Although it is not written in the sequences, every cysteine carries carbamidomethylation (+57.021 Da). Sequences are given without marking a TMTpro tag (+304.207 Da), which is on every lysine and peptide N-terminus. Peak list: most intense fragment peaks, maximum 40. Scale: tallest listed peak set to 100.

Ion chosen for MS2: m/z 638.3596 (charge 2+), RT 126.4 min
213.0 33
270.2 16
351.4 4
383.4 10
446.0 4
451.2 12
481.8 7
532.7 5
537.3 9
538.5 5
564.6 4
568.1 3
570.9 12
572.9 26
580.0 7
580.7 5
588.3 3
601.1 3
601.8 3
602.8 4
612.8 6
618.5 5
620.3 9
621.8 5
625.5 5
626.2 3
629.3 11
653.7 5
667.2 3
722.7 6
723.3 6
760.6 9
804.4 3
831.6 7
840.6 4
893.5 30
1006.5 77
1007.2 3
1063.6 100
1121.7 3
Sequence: WTGMIIGPP (confidence 50%); or other (confidence 50%)
Peak labels: y2 = 213.0 | y3 = 270.2 | y4 = 383.4 | prec-H2O(2+) = 629.3 | b5 = 893.5 | b6 = 1006.5 | b7 = 1063.6

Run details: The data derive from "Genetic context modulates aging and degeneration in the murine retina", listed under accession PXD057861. This sample is of Mus musculus origin. Half retinas extracted in methanol:acetonitrile:water, protein pellets resolubilized, reduced, alkylated, trypsin digested, C18 cleaned, TMTpro 16-plex labelled with pooled carrier; nanoLC 180 min on Orbitrap Eclipse with FAIMS, SPS MS3 real-time search, positive mode. The sample: material: retina; mixed conditions: nine mouse strains at 4, 12 and 18 months, both sexes, plus pooled carrier channel. enzyme=trypsin. For these measurements the instrument was Orbitrap Eclipse and fragmentation was done by CID. MS2 resolution: low (0.5 m/z tolerance).